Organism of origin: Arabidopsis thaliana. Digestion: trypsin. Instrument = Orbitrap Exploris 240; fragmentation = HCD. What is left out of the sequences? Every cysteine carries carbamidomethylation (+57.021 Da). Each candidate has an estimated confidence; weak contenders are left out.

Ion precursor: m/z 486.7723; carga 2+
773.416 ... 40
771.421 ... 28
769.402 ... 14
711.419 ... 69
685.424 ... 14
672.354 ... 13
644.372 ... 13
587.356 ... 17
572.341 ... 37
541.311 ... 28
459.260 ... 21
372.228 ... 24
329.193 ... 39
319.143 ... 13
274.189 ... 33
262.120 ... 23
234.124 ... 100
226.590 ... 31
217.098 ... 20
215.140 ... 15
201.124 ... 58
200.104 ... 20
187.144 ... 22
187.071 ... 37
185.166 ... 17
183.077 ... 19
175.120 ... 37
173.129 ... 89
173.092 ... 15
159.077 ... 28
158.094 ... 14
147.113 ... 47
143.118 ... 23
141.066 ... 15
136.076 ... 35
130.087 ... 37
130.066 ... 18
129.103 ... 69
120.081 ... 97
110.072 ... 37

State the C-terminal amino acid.
Lysine (K).

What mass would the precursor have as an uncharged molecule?
971.530 Da = 2 × (m/z − 1.00728).

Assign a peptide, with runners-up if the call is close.
GETIISPGAK (prob. 99%)

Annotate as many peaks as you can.
m/z 129.103: y1-H2O
m/z 130.087: y1-NH3
m/z 147.113: y1
m/z 159.077: a2
m/z 187.071: b2
m/z 201.124: y2-NH3
m/z 372.228: y4
m/z 459.260: y5
m/z 572.341: y6
m/z 685.424: y7

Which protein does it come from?
Protein IN CHLOROPLAST ATPASE BIOGENESIS, chloroplastic (PAB, Q94JY0), residues 57 to 66 (shared; other genes: 2).